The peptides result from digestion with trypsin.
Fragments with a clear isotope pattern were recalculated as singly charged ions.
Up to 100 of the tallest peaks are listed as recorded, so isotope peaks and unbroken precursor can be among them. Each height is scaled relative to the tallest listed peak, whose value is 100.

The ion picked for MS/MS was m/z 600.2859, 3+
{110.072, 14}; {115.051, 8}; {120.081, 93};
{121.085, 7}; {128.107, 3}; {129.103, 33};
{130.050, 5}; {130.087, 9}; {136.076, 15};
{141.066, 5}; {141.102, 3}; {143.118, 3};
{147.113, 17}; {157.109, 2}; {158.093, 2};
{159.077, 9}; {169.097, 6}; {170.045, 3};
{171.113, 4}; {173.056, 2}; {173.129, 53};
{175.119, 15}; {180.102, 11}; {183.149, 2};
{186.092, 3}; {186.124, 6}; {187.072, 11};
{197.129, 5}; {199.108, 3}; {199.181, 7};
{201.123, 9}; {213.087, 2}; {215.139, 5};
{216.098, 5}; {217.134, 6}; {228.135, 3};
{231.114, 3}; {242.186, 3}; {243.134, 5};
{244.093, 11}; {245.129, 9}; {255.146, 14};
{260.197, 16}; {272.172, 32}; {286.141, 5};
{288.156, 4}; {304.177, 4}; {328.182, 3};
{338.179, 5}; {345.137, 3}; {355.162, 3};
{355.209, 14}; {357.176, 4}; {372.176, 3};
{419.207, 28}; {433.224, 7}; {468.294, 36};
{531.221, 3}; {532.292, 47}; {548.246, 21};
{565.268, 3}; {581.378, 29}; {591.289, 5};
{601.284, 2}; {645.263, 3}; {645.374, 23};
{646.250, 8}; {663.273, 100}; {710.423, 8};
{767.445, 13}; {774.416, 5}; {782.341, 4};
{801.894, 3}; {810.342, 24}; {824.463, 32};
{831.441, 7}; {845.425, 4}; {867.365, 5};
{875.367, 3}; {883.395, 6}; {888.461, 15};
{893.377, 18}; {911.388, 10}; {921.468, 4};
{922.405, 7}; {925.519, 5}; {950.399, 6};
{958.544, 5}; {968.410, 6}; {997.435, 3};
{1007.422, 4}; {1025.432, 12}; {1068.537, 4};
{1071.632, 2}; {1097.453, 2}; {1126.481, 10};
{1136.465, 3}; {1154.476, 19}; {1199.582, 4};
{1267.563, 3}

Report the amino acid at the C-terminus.
Arginine, R.

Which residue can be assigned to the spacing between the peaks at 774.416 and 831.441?
The interval measures 57.025 and matches glycine (G), residue mass 57.021.

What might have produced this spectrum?
RFEDDFTGGELIM[+15.9949]PR - 0.99

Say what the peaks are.
mz,ion
115.051,internal GG
120.081,imm(F)
121.085,imm(F) isotope
141.066,internal TG-H2O
157.109,y1-H2O
158.093,y1-NH3
159.077,internal TG
175.119,y1
187.072,internal GE
215.139,internal EL-CO
216.098,internal TGG
243.134,internal EL
244.093,internal GGE
255.146,y2-NH3
272.172,y2
304.177,b2
355.209,y3-CH4SO
357.176,internal GGEL
419.207,y3
433.224,b3
468.294,y4-CH4SO
531.221,b4-NH3
532.292,y4
548.246,b4
581.378,y5-CH4SO
645.263,b5-H2O
645.374,y5
646.250,b5-NH3
663.273,b5
710.423,y6-CH4SO
767.445,y7-CH4SO
774.416,y6
782.341,a6
810.342,b6
824.463,y8-CH4SO
831.441,y7
883.395,a7
888.461,y8
893.377,b7-H2O
911.388,b7
950.399,b8-H2O
968.410,b8
997.435,a9
1007.422,b9-H2O
1025.432,b9
1126.481,a10
1136.465,b10-H2O
1154.476,b10
1267.563,b11

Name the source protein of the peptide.
U3 small nucleolar RNA-associated protein 25 homolog (LOC118275546, A0A9R0DE05, Spodoptera frugiperda), residues 382 to 396 (other genes whose proteins hold it: 1).

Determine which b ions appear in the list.
b2, b3, b4, b5, b6, b7, b8, b9, b10 and b11.

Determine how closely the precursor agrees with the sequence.
The mass error is +0.2 ppm, as the calculated m/z is 600.2858.

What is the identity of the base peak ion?
The signal at m/z 663.273 corresponds to b5, namely the first 5 residues (RFEDD), charge 1+.